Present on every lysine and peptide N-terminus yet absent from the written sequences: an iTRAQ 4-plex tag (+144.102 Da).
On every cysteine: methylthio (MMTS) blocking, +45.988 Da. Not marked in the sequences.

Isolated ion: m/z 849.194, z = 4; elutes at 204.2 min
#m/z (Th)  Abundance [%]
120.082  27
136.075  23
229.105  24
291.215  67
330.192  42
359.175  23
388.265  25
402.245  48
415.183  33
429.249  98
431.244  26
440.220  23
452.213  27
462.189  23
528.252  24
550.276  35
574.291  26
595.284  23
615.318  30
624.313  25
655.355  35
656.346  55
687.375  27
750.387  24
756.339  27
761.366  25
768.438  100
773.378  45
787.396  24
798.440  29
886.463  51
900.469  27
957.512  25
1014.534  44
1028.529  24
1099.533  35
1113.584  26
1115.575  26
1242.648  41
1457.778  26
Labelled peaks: 402.245 y4, 574.291 y6, 687.375 y7, 886.463 y9, 1014.534 y10, 1113.584 y11, 1242.648 y12, 330.192 b2, 429.249 b3, 655.355 b5, 768.438 b6, 1028.529 b8
Peptide: GQVPEIMEAIVVDANNLTIEVQAQLGDGVAR, highly likely
Explained intensity: 40%
Bond coverage: 12 of 30
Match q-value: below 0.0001
From protein: ATP synthase subunit beta (atpD, A0A2W1K1F3)
Taxon: Acidithiobacillus ferrooxidans
Measured neutral mass: 3392.747 Da
Stretches of unproven order: G1-Q2, P4-E5, M7-E8, A9-I19, A23-Q24, G26-D27, G28-R31

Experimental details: Source species: Acidithiobacillus ferrooxidans ATCC 53993. Experimental condition: strain: ATCC 53993; material: cells; itraq mix: control (114), adapted to 100 mM CdSO4 (115), 60 min shock in 75 mM CdSO4 (116). Enzyme: trypsin. Recorded on TripleTOF 5600.